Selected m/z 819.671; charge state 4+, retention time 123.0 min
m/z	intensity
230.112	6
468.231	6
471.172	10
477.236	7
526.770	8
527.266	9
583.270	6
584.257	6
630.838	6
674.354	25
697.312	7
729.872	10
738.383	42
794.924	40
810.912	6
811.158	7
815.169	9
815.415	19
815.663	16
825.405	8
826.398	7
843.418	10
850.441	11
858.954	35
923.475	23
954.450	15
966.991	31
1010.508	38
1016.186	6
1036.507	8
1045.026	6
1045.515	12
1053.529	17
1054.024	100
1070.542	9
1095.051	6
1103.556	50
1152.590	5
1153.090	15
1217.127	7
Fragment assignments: 630.838 [y10(2+)]; 674.354 [y11(2+)]; 738.383 [y12(2+)]; 794.924 [y13(2+)]; 858.954 [y14(2+)]; 923.475 [y15(2+)]; 966.991 [y16(2+)]; 1010.508 [y17(2+)]; 1054.024 [y18(2+)]; 1103.556 [y19(2+)]; 1153.090 [y20(2+)]; 1217.127 [y21(2+)]; 1016.186 [y26(3+)]; 230.112 [b2]; 843.418 [b7]; 1070.542 [b9]; 729.872 [y12-NH3(2+)]; 850.441 [y14-NH3(2+)]; 1045.026 [y18-H2O(2+)]; 1045.515 [y18-NH3(2+)]; 1095.051 [y19-NH3(2+)]; 471.172 [b4-NH3]; 583.270 [b5-H2O]; 584.257 [b5-NH3]; 697.312 [b6-H2O]; 825.405 [b7-H2O]; 826.398 [b7-NH3]; 954.450 [b8-NH3]; 477.236 [b8-H2O(2+)]; 526.770 [b9-H2O(2+)]; 527.266 [b9-NH3(2+)]; 1152.590 [b10-NH3]; 815.169 [precursor-H2O(4+)]; 815.415 [precursor-NH3(4+)]; 815.663 [precursor-NH3(4+) isotope]
Best candidate: QTEELNKQVVSSSEQLQSCQTEIIELRR (probable, 90%)
Elemental formula: C135H231N41O51S
Theoretical neutral mass: 3274.6463 Da
Explained intensity: 93%
Bond coverage: 13 of 27
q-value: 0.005
Neutral mass: 3274.655 Da
Order not fixed by the main ion series: Q1-T2, E3-K7, C19-R28

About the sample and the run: Species listed for the study: Homo sapiens and Mus musculus. Cleavage enzyme: trypsin. Mass spectrometer used: Q Exactive.